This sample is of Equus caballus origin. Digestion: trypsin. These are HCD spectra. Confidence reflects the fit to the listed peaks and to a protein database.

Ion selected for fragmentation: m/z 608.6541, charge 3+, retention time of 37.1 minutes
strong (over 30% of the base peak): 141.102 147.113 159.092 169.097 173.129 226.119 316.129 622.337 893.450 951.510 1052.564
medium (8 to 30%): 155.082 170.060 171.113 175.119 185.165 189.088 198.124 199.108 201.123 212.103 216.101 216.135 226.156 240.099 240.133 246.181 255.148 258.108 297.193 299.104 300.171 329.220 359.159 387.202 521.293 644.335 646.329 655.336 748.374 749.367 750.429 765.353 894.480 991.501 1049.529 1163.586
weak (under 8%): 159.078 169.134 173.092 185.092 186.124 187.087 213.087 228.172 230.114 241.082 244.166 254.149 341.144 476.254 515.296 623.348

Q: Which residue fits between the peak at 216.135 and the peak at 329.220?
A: A difference of 113.085 is observed; it matches leucine or isoleucine (L/I), residue mass 113.084.

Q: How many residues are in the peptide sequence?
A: Length: 17 residues.

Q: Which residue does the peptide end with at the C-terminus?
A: K, lysine.

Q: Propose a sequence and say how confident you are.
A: KSLWEQTGGSKTSSTVK, probability 0.99

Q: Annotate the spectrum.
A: 159.092: imm. W; 147.113: y1+; 622.337: y6+; 951.510: y10+; 173.129: internal SL-CO; 1052.564: y11+; 316.129: internal WE; 216.135: b2+; 521.293: y5+; 198.124: b2-H2O+; 246.181: y2+; 201.123: internal SL; 300.171: internal LW; 212.103: internal QT-H2O; 655.336: y13++; 240.099: internal EQ-H2O; 387.202: internal SLW; 894.480: y9+; 329.220: b3+; 748.374: y14++; 189.088: internal TS; 644.335: b5+; 199.108: b2-NH3+; 258.108: internal EQ; 359.159: internal EQT; 646.329: y13-H2O++; 1163.586: y12-NH3+; 750.429: y7+; 159.078: internal TG; 228.172: y2-H2O+; 515.296: b4+; 230.114: internal QT; 341.144: internal EQT-H2O; 476.254: y10++